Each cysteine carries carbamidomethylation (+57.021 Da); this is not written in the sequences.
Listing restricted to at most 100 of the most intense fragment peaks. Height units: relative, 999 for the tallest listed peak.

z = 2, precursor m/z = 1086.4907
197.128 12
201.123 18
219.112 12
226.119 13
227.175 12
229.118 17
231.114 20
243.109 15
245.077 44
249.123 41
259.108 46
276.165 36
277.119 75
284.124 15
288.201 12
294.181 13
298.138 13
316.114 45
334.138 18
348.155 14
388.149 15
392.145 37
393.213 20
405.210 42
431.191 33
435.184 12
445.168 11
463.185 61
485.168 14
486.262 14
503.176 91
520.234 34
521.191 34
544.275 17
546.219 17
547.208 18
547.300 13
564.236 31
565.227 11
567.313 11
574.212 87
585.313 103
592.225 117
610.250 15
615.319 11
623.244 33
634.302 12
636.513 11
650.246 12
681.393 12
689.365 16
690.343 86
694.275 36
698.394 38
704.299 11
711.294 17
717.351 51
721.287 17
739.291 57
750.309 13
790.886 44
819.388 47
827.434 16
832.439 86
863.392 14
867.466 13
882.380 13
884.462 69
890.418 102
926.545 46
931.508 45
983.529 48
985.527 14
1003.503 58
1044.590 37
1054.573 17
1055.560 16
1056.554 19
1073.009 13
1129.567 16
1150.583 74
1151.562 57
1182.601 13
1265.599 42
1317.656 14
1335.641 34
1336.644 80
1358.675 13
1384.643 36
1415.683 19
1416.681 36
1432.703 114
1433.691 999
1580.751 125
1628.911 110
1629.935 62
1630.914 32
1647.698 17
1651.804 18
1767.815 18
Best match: EFEDAFPADFIAEGIDQ(deam)TR, probability 99%
Mods: deamidation on Q17
Monoisotopic mass: 2170.9695 Da
Precursor error: -1.2 ppm
Matched intensity: 63%
Source protein: Isoleucine--tRNA ligase, cytoplasmic (IARS1, P41252)
Location: 547-565
Protein's organism: Homo sapiens
Neutral mass: 2170.967 Da
Fragment annotation: 201.123 (int ID-CO), 219.112 (int AF), 229.118 (int ID), 245.077 (int ED), 249.123 (a2), 259.108 (b2-H2O), 276.165 (y2), 277.119 (b2), 284.124 (int PAD), 316.114 (int EDA), 334.138 (int DAF), 388.149 (b3-H2O), 392.145 (int FED), 405.210 (y3), 431.191 (int DAFP), 463.185 (int FEDA), 503.176 (b4-H2O), 520.234 (y4), 521.191 (b4), 544.275 (int PADFI), 574.212 (b5-H2O), 592.225 (b5), 615.319 (y5-H2O), 690.343 (y6), 717.351 (y13 2+), 721.287 (b6-H2O), 739.291 (b6), 790.886 (y14 2+), 819.388 (y7), 890.418 (y8), 1003.503 (y9), 1150.583 (y10), 1265.599 (y11), 1336.644 (y12), 1415.683 (y13-H2O), 1416.681 (y13-NH3), 1433.691 (y13), 1580.751 (y14), 1651.804 (y15)

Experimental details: The sample was obtained from Homo sapiens. Sample details: run type: fraction series; material: cell lysate tryptic digest; method: 2D SCX-RP UHPLC-MS/MS, long gradients; fraction: SCX 10 mM salt step. The proteins were cleaved with trypsin. The method of fragmentation was HCD.